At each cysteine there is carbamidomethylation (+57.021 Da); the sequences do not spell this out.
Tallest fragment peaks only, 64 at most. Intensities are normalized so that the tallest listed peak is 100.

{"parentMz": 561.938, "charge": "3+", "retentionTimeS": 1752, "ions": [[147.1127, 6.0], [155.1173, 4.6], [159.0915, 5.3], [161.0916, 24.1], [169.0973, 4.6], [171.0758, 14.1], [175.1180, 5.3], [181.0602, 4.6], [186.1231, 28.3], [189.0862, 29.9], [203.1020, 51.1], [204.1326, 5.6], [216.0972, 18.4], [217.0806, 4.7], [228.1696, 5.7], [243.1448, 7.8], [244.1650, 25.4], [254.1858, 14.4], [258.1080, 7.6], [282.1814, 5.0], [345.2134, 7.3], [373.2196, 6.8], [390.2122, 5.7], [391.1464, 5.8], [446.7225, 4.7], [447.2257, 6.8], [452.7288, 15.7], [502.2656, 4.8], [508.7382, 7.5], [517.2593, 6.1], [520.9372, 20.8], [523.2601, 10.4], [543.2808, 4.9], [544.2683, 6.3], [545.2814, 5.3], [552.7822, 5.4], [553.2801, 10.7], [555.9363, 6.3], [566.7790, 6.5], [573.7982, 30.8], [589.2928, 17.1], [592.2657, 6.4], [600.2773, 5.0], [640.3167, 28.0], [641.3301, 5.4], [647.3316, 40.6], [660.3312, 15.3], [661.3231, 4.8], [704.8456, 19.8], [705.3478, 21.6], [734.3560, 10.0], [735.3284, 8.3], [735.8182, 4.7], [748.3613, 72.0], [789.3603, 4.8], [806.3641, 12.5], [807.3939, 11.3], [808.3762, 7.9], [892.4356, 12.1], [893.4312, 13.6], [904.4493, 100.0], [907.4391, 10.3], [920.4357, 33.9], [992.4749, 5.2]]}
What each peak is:
y1 175.1180
y3 373.2196
y4 502.2656
y5 589.2928
y6 660.3312
y7 807.3939
y8 904.4493
y8++ 452.7288
y10++ 545.2814
y11++ 573.7982
y12++ 647.3316
y13++ 704.8456
y14++ 748.3613
b2 189.0862
b4 391.1464
b2-H2O 171.0758
b3-H2O 258.1080
a2 161.0916
parent-H2O+++ 555.9363
internal GK 186.1231
internal SE 217.0806
internal GGK 243.1448
internal FGGK 390.2122
y13++ isotope 705.3478
Possible peptides:
1. STSDFGGKPFASETPR: secure
Modified residues: none
Explained intensity: 54%
Cleavages seen: 12 of 15
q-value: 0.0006
Observed mass: 1682.792 Da
Termini: one end was not made by the enzyme

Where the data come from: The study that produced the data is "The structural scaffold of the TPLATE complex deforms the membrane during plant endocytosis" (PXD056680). Source species: Arabidopsis thaliana. Digest: trypsin.